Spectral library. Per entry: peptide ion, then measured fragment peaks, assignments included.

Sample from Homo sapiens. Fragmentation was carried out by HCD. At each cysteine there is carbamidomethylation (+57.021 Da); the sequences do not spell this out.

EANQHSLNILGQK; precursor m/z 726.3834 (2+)
101.071: 26 (imm Q)
110.072: 37 (imm H)
129.102: 69 (y1-H2O)
130.086: 19 (y1-NH3)
147.113: 54 (y1)
175.119: 17
183.077: 14 (b2-H2O)
243.108: 9 (int(NQ))
257.160: 15 (y2-H2O)
258.145: 27 (y2-NH3)
275.172: 14 (y2)
297.119: 22 (b3-H2O)
315.131: 14 (b3)
315.164: 13 (y3-NH3)
326.092: 17
332.156: 11
332.192: 73 (y3)
397.129: 25
445.276: 46 (y4)
552.255: 18 (a5)
560.810: 18 (y10-NH3²⁺)
580.249: 17 (b5)
626.338: 25 (y11²⁺)
672.395: 18 (y6)
672.833: 19
708.363: 15
708.865: 25
709.366: 26
717.380: 100 (parent-H2O²⁺)
785.484: 25 (y7)
872.522: 86 (y8)
876.396: 18 (b8-H2O)
894.402: 33 (b8)
920.482: 59
989.482: 21 (b9-H2O)
1007.490: 36 (b9)
1009.580: 66 (y9)
1057.535: 23
1120.574: 22 (b10)
1177.594: 17 (b11)
Est. probability: 99%

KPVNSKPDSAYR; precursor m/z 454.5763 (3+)
101.107: 4 (a1)
110.071: 10
112.087: 10 (imm R-NH3)
115.086: 4
129.065: 19
129.102: 100
130.086: 4
136.075: 5 (imm Y)
147.112: 11
157.108: 10 (y1-H2O)
158.092: 10 (y1-NH3)
169.133: 38 (int(PV-CO))
175.119: 43 (y1)
197.128: 17 (int(PV))
216.133: 13 (int(SK))
311.171: 14 (int(PVN))
354.668: 20 (y6²⁺)
362.211: 15
392.194: 4 (y3-NH3)
398.205: 5 (int(PVNS))
409.220: 5 (y3)
433.750: 6
446.756: 9
447.250: 31
473.285: 4
488.319: 4
496.251: 43 (y4)
509.271: 4 (b5-NH3)
519.253: 11 (y9²⁺)
522.277: 5
526.297: 13 (b5)
527.294: 11
568.787: 10 (y10²⁺)
611.281: 22 (y5)
617.305: 19
635.359: 5
708.330: 86 (y6)
754.419: 16
923.453: 10 (y8)
1037.492: 11 (y9)
Est. probability: 99%

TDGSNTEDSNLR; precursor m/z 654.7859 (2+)
129.066: 7
171.076: 27
175.119: 19 (y1)
189.087: 35 (a2)
217.081: 70 (b2)
256.093: 12 (b3-H2O)
274.012: 7
274.103: 29 (b3)
276.165: 15
280.014: 7
284.009: 48
288.203: 7 (y2)
313.025: 25
315.131: 14
343.124: 15 (b4-H2O)
356.069: 13
402.244: 13 (y3)
454.973: 22
465.719: 13 (y8-H2O²⁺)
466.215: 11
478.970: 16
480.960: 12
489.277: 55 (y4)
496.985: 28
537.742: 18 (y10-H2O²⁺)
541.191: 7
604.305: 70 (y5)
636.777: 7
637.269: 17
715.339: 7 (y6-H2O)
733.346: 100 (y6)
816.383: 14 (y7-H2O)
834.395: 95 (y7)
931.411: 29 (y8-NH3)
948.435: 65 (y8)
1035.458: 29
1036.476: 12
1075.466: 16 (y10-NH3)
1092.494: 67 (y10)
1094.478: 11
Est. probability: 99%

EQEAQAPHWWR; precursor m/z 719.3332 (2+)
102.055: 29 (a1)
110.071: 12 (imm H)
120.080: 16
129.066: 33
129.102: 33
130.085: 13
147.076: 7
147.112: 19
175.119: 41 (y1)
200.102: 11 (int(AQ))
201.086: 19 (int(EA))
201.123: 6
235.117: 15 (int(PH))
240.097: 71 (b2-H2O)
241.081: 17 (b2-NH3)
258.108: 25 (b2)
261.158: 13
329.144: 6 (int(QEA))
331.233: 7
352.111: 12
361.197: 33 (y2)
369.140: 44 (b3-H2O)
387.147: 6 (b3)
390.202: 28
397.170: 13
440.177: 25 (b4-H2O)
492.292: 32
547.278: 27 (y3)
683.349: 13
684.334: 7 (y4)
710.826: 12 (parent-NH3²⁺)
741.366: 13
781.387: 100 (y5)
852.429: 51 (y6)
918.428: 7
980.485: 29 (y7)
1051.526: 25 (y8)
1052.516: 20
1180.567: 27 (y9)
1181.554: 14
Est. probability: 99%

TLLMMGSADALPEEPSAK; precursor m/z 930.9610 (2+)
129.103: 13 (y1-H2O)
147.113: 7 (y1)
156.084: 6
169.134: 7
187.145: 57 (a2)
215.140: 61 (b2)
218.150: 7 (y2)
227.103: 7 (int(PE))
248.161: 11
256.129: 6 (int(PSA))
283.202: 10
305.182: 8 (y3)
310.214: 6 (b3-H2O)
312.139: 19
315.168: 6
328.170: 10
328.224: 36 (b3)
346.127: 6
356.146: 15 (int(PEE))
361.245: 14
384.229: 15 (y4-H2O)
402.236: 78 (y4)
441.182: 32
441.254: 6 (b4-H2O)
459.264: 6 (b4)
490.290: 10
513.269: 20 (y5-H2O)
531.279: 14 (y5)
542.229: 11
553.199: 7
570.225: 87
683.309: 13
757.376: 100 (y7)
784.365: 6
801.406: 9
802.407: 9
870.459: 11 (y8)
941.497: 6 (y9)
1056.527: 10 (y10)
1271.618: 9 (y13)
Est. probability: 99%

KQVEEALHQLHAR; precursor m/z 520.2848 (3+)
110.071: 40 (imm H)
129.102: 69
149.044: 13
167.055: 28
175.118: 20 (y1)
239.149: 13 (b2-H2O)
240.133: 20 (b2-NH3)
246.155: 13 (y2)
282.050: 10
299.060: 100
301.057: 11
344.975: 13
345.975: 16
360.027: 17
381.210: 43 (y6²⁺)
383.214: 29 (y3)
415.036: 12
416.035: 33
437.751: 11 (y7²⁺)
468.252: 13 (b8²⁺)
473.271: 14 (y8²⁺)
496.297: 51 (y4)
508.605: 11
508.936: 13
514.610: 72 (parent-NH3³⁺)
532.279: 13 (b9²⁺)
537.791: 14 (y9²⁺)
593.310: 12 (y10-H2O²⁺)
602.313: 34 (y10²⁺)
624.355: 82 (y5)
651.847: 81 (y11²⁺)
685.345: 10 (b6)
706.871: 30 (y12-H2O²⁺)
707.365: 62 (y12-NH3²⁺)
715.875: 37 (y12²⁺)
761.413: 59 (y6)
798.432: 23 (b7)
874.494: 17 (y7)
945.536: 14 (y8)
1203.615: 12 (y10)
Est. probability: 99%